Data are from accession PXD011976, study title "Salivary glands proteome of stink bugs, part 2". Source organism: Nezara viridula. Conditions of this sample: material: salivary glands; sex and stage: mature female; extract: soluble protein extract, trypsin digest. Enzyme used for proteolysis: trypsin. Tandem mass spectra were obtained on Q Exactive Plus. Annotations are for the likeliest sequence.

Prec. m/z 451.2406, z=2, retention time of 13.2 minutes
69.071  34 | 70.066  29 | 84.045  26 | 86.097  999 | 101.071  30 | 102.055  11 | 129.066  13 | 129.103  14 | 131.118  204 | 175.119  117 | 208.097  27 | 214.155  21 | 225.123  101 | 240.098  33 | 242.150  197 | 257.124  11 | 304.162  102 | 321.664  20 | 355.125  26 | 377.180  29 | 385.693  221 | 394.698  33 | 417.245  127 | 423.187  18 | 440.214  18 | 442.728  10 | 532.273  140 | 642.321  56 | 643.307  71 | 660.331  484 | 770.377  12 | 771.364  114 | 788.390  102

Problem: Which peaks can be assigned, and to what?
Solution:
mz,ion
86.097,immonium L/I
660.331,y5
385.693,y6-H2O^2
242.150,b2
532.273,y4
417.245,y3
175.119,y1
771.364,y6-NH3
304.162,y2
788.390,y6
225.123,b2-NH3
643.307,y5-NH3
642.321,y5-H2O
394.698,y6^2
101.071,immonium Q
84.045,immonium E-H2O
214.155,a2
321.664,y5-H2O^2
770.377,y6-H2O
102.055,immonium E
257.124,int. QQ
442.728,parent-NH3^2

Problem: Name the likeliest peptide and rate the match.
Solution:
1. IQQDIER (almost certain)

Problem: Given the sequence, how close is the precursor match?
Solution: The error is +0.2 ppm relative to the theoretical m/z of 451.2405.

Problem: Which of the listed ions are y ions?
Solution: y1, y2, y3, y4, y5 and y6.